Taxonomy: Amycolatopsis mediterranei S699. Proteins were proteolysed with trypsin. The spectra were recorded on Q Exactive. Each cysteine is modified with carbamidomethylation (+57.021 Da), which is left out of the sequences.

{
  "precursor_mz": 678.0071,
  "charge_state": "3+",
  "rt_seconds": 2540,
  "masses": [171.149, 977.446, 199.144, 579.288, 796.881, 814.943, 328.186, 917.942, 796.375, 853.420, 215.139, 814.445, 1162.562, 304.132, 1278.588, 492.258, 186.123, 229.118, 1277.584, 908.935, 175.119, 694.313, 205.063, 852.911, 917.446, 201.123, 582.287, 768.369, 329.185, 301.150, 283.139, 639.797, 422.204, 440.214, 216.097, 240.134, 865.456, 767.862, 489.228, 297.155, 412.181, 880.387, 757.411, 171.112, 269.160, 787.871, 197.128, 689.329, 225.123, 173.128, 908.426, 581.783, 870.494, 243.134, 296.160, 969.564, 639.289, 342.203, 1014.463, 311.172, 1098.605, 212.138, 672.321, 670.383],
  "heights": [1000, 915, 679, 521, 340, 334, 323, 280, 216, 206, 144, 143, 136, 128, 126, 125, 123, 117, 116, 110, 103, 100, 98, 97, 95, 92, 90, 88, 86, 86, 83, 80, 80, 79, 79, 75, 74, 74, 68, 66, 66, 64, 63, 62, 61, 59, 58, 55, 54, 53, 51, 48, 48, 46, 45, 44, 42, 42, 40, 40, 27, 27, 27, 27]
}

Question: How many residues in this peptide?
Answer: It contains 19 residues.

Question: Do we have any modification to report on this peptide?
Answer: No, none.

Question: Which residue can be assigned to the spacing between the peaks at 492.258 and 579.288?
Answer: A difference of 87.030 is observed; it matches serine (S), residue mass 87.032.

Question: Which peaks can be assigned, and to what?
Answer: 175.12 (y1 +R), 492.26 (y4 +PYG), 579.29 (y5 +S), 694.31 (y6 +D), 880.39 (y7 +W), 977.45 (y8 +P), 489.23 (y8++), 1162.56 (y10 +GK), 581.78 (y10++), 1277.58 (y11 +D), 639.29 (y11++), 767.86 (y14++ +GTV), 796.38 (y15++ +G), 852.91 (y16++ +L), 917.45 (y17++ +E), 199.14 (b2 +VV), 328.19 (b3 +E), 787.87 (y15-NH3++), 908.43 (y17-H2O++), 908.94 (y17-NH3++), 171.15 (a2), 171.11 (int(LG)), 173.13 (int(TV-CO)), 186.12 (int(GK)), 201.12 (int(TV)), 215.14 (int(EL-CO)), 216.10 (int(GGT)), 225.12 (int(EL-H2O)), 229.12 (int(VE)), 243.13 (int(EL)), 301.15 (int(DGK)), 342.20 (int(VEL)), 768.37 (y14++ isotope), 796.88 (y15++ isotope), 1278.59 (y11 isotope)

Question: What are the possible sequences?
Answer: {"VVELGGTVDGKPWDSPYGR": "99%"}

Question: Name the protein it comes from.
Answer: Glyoxalase/bleomycin resistance protein/dioxygenase (RAM_04710, A0A9R0U6B1), residues 220 to 238.